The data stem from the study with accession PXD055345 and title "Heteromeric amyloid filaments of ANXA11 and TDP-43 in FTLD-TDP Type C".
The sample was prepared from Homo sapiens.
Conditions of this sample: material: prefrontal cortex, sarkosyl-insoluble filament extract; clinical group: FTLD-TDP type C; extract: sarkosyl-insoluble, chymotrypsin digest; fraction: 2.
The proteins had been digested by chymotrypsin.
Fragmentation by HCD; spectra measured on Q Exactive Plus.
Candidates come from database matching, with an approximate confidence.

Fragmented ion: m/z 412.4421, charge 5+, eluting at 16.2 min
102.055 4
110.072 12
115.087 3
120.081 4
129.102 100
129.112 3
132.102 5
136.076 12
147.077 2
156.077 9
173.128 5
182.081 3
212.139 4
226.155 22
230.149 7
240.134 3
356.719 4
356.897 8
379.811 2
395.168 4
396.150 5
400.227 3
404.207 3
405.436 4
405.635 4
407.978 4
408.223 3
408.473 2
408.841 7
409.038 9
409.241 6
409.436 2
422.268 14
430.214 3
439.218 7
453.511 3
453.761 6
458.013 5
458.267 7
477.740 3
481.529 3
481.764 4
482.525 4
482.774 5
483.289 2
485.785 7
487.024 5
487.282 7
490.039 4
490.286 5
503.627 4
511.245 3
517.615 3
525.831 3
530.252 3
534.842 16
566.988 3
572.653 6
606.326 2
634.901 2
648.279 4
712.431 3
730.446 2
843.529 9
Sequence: TKSSKEESLPKPKEKTKL
Probability correct: 90%
Mods: none | Elemental formula: C90H160N24O30 | Calculated monoisotopic mass: 2057.1732 Da | Protein: MICOS complex subunit MIC27 (APOOL, Q6UXV4) | Location: 184-201 | Taxon: Homo sapiens | Order not shown by the fragments: T1-K2, S3-E7, P10-K11, P12-K17
Assigned peaks:
102.055 immonium E
132.102 y1
212.139 b2-H2O
230.149 b2
356.897 y9+++
408.841 parent-H2O^5
409.038 parent-NH3^5
409.241 parent-NH3^5 iso1
422.268 y7++
430.214 b8-H2O++
439.218 b8++
483.289 int KPKE
525.831 y9-H2O++
534.842 y9++
634.901 y11++
712.431 int PKEKTK
843.529 y7